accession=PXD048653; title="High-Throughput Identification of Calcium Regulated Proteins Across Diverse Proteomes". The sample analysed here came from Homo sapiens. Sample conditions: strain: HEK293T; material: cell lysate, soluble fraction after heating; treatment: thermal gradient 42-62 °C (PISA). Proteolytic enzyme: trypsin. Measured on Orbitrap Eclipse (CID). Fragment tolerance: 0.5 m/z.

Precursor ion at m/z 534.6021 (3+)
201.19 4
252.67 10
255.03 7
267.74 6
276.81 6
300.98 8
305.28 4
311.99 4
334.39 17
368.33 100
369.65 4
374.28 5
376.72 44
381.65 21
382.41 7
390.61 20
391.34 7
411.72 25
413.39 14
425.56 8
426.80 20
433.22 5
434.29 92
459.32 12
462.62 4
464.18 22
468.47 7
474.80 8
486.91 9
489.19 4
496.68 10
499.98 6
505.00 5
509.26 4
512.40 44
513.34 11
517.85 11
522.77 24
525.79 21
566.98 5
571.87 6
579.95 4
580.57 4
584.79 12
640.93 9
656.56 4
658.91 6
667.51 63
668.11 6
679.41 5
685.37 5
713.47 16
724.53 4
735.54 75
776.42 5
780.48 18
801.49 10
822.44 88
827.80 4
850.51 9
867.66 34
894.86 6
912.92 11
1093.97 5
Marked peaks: 509.26 y4, 735.54 y6 +PE, 368.33 y6++, 822.44 y7 +S, 411.72 y7++, 468.47 y8++ +I, 667.51 b3 +[TMTpro]-TM[Oxidation]N, 334.39 b3++, 780.48 b4 +I, 867.66 b5 +S, 434.29 b5++, 425.56 b5-H2O++
Top hit: [TMTpro]-TM[Oxidation]NISPEQPQH, 95%
Elemental formula: C61[13C]7H109N17[15N]2O23S
Calculated mass: 1600.7840 Da
Precursor mass error: +0.3 ppm
Share of listed intensity explained: 50%
Bonds covered: 4 of 10
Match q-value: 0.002
Protein match: SEC23-interacting protein (SEC23IP, Q9Y6Y8)
Neutral mass: 1600.784 Da
Residues the ladder does not order: T1-N3, P6-E7, Q8-H11